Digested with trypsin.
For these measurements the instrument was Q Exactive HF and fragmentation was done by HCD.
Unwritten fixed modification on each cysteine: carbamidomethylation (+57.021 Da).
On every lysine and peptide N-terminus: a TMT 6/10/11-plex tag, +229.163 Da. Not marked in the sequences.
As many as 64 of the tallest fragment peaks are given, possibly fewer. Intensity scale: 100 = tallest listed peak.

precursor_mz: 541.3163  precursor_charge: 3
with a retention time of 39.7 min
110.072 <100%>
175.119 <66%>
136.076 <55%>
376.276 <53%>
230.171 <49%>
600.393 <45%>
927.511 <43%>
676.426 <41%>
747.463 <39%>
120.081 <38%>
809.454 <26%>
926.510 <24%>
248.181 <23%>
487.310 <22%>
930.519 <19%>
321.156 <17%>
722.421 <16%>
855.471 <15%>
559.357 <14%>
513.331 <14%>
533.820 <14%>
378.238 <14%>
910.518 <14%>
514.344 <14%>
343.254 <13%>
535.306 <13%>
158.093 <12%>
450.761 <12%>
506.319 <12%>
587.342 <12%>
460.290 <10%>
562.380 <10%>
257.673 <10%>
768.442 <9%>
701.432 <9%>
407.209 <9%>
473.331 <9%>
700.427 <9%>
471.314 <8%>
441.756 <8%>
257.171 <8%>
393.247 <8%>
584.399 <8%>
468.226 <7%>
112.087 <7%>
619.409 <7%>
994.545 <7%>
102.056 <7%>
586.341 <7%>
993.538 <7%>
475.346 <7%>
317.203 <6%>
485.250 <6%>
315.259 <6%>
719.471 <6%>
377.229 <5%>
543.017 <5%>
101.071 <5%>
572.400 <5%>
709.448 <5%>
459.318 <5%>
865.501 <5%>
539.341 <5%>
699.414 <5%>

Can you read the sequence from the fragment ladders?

Converting the precursor at m/z 541.3163 (3+) to neutral mass gives 1620.927 Da.

The y series goes from the C-terminus, and its starting value is water plus a proton (19.018):
y1 175.119: +156.101 = R
y? 460.290: +285.171 = an unresolved gap
y? 559.357: +99.067 = V
y? 722.421: +163.064 = Y
y? 809.454: +87.033 = S
Last y -> MH+ (whole peptide): 812.48 = an unresolved gap

Take a proton (1.007) as the start and read the b series from the N-terminus:
b1 343.254: +342.247 = L/I with the terminal +229.16
b2 506.319: +163.065 = Y
b3 619.409: +113.090 = L/I
b4 676.426: +57.017 = G

From b 676.426, y 809.454 and the neutral mass: 137.06 = H

Sequence with mass gaps: LYLGHSYV(285.171 Da)R. L stands for leucine or isoleucine, which have the same mass.

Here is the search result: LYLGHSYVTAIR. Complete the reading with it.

Gap 285.171 -> TAI (285.169)
Peptide mass: 1620.919 Da (calculated).

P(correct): 0.99
Fragment assignments:
  110.072 immonium H
  112.087 immonium R-NH3
  136.076 immonium Y
  158.093 y1-NH3
  175.119 y1
  230.171 tag ion
  315.259 a1
  343.254 b1
  441.756 b6-H2O++
  450.761 b6++
  460.290 y4
  506.319 b2
  535.306 prec-H2O+++
  559.357 y5
  619.409 b3
  676.426 b4
  722.421 y6
  809.454 y7